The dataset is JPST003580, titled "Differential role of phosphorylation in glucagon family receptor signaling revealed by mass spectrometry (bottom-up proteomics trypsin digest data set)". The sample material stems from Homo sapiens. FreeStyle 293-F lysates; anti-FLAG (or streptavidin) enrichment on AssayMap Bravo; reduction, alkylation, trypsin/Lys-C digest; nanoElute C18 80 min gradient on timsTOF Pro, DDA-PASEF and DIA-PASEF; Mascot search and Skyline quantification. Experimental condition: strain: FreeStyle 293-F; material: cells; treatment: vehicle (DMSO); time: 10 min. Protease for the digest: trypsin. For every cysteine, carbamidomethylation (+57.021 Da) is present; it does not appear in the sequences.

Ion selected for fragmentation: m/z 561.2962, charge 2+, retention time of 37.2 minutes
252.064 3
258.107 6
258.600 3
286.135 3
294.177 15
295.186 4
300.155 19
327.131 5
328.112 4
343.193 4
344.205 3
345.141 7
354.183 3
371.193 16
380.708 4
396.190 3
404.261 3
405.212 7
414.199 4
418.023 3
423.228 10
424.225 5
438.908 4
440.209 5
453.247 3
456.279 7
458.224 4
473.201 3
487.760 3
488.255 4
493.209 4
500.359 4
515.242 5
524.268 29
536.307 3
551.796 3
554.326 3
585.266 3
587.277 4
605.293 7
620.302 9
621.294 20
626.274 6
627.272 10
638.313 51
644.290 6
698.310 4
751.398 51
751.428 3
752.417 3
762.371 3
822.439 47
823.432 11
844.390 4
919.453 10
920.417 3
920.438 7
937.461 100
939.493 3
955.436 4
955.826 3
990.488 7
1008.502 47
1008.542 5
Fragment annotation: y2 at 294.177, y3 at 423.228, y4 at 524.268, y5 at 638.313, y6 at 751.398, y7 at 822.439, y8 at 937.461, y9 at 1008.502, b3 at 300.155, b4 at 371.193, y3-18 at 405.212, y5-18 at 620.302, y5-17 at 621.294, y8-18 at 919.453, y8-17 at 920.438, y9-18 at 990.488, int ADA at 258.107, int NTE-18 at 327.131, int NTE at 345.141, int DAIN at 414.199, int INTE at 458.224
Top hit: LADAINTEFK
Estimated probability: 0.99
PTMs: none
Bonds covered: 8 of 9
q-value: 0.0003
From protein: Vimentin (VIM, P08670)
Position in protein: 88-97
Stretches of unproven order: F9-K10